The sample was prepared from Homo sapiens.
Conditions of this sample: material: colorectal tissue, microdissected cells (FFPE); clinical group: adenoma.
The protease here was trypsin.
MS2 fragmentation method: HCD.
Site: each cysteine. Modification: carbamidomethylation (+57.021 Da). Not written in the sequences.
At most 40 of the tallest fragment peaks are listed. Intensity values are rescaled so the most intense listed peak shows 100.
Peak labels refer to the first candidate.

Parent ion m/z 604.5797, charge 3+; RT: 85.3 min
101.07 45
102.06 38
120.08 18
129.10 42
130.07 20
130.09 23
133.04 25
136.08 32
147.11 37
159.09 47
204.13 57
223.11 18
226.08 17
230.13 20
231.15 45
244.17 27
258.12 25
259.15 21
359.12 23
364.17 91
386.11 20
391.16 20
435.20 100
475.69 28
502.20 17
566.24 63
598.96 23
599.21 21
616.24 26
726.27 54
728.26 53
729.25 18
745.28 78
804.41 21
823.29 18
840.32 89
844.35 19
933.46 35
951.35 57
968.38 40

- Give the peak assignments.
  * 101.07 = Q immonium
* 102.06 = E immonium
* 129.10 = y1-H2O
* 130.09 = y1-NH3
* 133.04 = C(cam) immonium
* 147.11 = y1
* 159.09 = W immonium
* 204.13 = y2
* 230.13 = a2
* 258.12 = b2
* 359.12 = int EDN
* 364.17 = y3
* 435.20 = y4
* 502.20 = b4
* 566.24 = y5
* 599.21 = b5-NH3
* 616.24 = b5
* 726.27 = y6
* 728.26 = b6-NH3
* 745.28 = b6
* 823.29 = y7-NH3
* 840.32 = y7
* 844.35 = b7
* 951.35 = y8-NH3
* 968.38 = y8

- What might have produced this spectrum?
  WAEDNEVQNCMACGK
Confidence: 99%

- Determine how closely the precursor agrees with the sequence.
  Theory gives m/z 604.5764; the error is then +5.5 ppm.